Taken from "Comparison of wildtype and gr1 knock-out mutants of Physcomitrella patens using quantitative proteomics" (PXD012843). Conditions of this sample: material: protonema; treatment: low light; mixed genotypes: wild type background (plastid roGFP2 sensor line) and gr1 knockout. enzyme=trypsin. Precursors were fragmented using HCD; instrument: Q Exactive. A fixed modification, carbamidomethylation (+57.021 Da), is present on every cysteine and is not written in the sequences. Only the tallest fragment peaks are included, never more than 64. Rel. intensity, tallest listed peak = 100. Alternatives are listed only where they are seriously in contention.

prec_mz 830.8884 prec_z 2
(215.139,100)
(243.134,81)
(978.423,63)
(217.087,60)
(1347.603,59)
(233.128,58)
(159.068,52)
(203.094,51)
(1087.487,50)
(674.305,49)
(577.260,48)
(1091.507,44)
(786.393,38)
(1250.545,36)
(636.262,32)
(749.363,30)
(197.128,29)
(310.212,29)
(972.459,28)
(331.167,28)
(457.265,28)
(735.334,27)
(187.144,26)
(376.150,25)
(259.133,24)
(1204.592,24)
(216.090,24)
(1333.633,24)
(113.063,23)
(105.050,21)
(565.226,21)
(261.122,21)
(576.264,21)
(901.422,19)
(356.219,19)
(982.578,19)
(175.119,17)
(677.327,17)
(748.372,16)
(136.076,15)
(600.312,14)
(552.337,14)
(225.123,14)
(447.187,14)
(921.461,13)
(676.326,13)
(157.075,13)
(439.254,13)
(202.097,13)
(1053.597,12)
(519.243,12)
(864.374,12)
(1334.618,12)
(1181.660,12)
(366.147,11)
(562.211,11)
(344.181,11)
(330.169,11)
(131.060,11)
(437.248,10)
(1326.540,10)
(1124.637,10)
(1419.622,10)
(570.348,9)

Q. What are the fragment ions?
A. 175.119 is y1; 437.248 is y3; 600.312 is y4; 786.393 is y5; 901.422 is y6; 972.459 is y7; 1087.487 is y8; 1250.545 is y9; 1347.603 is y10; 674.305 is y10^2; 243.134 is b2; 225.123 is b2-18; 215.139 is a2; 376.150 is internal-PYD; 447.187 is internal-APYD; 562.211 is internal-PYDAD; 136.076 is Imm-Y

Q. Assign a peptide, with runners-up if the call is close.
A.
1. ELAPYDADWYYVR | 99%
Probably mixed in: LTIELINEVACEEK (2+, m/z 830.93): 457.265 is b4; 565.226 is y4; 570.348 is b5; 636.262 is y5; 735.334 is y6; 864.374 is y7; 978.423 is y8; 1091.507 is y9; 1204.592 is y10; 1333.633 is y11